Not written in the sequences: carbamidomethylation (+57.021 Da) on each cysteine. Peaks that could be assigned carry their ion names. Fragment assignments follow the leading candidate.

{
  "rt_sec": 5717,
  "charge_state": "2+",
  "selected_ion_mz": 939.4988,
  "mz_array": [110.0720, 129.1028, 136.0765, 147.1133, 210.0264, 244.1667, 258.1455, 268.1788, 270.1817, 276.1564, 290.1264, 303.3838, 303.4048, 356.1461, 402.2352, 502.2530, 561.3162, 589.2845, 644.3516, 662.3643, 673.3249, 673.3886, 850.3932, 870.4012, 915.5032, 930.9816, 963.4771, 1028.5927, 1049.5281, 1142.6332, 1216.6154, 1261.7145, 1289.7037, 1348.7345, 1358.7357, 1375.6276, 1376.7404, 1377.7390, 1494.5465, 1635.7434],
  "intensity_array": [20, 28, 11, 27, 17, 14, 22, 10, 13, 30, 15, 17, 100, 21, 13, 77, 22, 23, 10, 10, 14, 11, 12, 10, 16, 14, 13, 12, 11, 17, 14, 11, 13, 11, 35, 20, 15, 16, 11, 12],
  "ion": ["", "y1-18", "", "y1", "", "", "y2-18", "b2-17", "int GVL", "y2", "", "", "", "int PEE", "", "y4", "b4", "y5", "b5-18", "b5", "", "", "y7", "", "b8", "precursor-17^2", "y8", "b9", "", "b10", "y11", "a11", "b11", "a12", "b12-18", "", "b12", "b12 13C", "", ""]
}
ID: KRFETPGVLNFSPEEK
P(correct): 0.99
Theoretical neutral mass: 1876.9683 Da; Precursor mass error: +7.8 ppm; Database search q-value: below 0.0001; Protein: 2-oxoglutarate dehydrogenase, mitochondrial (Ogdh1, A8JNU6); Protein positions: 231-246; Neutral mass: 1876.983 Da

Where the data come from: Organism of origin: Drosophila melanogaster. Digestion enzyme: trypsin. Fragmentation method: HCD.